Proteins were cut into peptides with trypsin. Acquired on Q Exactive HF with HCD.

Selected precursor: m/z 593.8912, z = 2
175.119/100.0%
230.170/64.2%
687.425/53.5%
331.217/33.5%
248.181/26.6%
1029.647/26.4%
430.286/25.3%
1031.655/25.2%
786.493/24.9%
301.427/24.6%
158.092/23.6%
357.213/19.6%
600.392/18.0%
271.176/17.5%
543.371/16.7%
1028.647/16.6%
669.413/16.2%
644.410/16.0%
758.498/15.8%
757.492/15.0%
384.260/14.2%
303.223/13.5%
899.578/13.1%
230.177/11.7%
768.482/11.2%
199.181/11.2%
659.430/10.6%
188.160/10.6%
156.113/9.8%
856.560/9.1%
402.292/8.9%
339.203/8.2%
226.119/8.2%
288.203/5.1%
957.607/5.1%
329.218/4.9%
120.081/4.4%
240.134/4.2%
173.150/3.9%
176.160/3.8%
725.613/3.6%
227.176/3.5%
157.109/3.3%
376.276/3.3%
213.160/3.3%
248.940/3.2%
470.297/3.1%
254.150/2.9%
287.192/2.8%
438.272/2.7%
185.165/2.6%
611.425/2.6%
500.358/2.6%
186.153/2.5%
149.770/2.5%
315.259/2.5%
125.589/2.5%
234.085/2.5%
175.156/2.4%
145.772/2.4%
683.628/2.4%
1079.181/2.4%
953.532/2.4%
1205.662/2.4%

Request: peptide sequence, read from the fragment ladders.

Since the precursor at m/z 593.8912 has charge 2+, its neutral mass is 1185.768 Da.

y ions read from the C-terminal end; the starting point is water plus a proton (19.018):
y1 175.119: +156.101 = R
y2 288.203: +113.084 = L/I
y4 500.358: +212.155 = perhaps L/I + V (order unknown)
y6 644.410: +144.052 = perhaps G + S (order unknown)
y7 757.492: +113.082 = L/I
y8 856.560: +99.068 = V
From the end of the y ladder to the whole peptide (MH+): 330.22 = T with the terminal +229.16

Reading the b ions from the N-terminus, with a proton (1.007) as the start:
b1 331.217: +330.210 = T with the terminal +229.16
b2 430.286: +99.069 = V
b3 543.371: +113.085 = L/I
b4 600.392: +57.021 = G
b5 687.425: +87.033 = S
b6 786.493: +99.068 = V
b7 899.578: +113.085 = L/I
From the last b ion up to MH+ less water: 269.19 = perhaps L/I + R (order unknown)

The match is [+229.1629]-TVIGSVLLR (calculated mass 1185.765 Da). These steps cannot tell L from I.

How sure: 0.99
Fragment annotation:
y(1)-H2O: 157.109
y(1)-NH3: 158.092
y(1): 175.119
int. VI-CO: 185.165
int. LL-CO: 199.181
int. VI: 213.160
int. LL: 227.176
cleaved tag: 230.170
y(2)-NH3: 271.176
y(2): 288.203
a(1): 303.223
b(1): 331.217
int. VIGS: 357.213
y(3)-NH3: 384.260
a(2): 402.292
b(2): 430.286
y(4): 500.358
b(3): 543.371
b(4): 600.392
y(6): 644.410
a(5): 659.430
b(5)-H2O: 669.413
b(5): 687.425
y(7): 757.492
a(6): 758.498
b(6)-H2O: 768.482
b(6): 786.493
y(8): 856.560
b(7): 899.578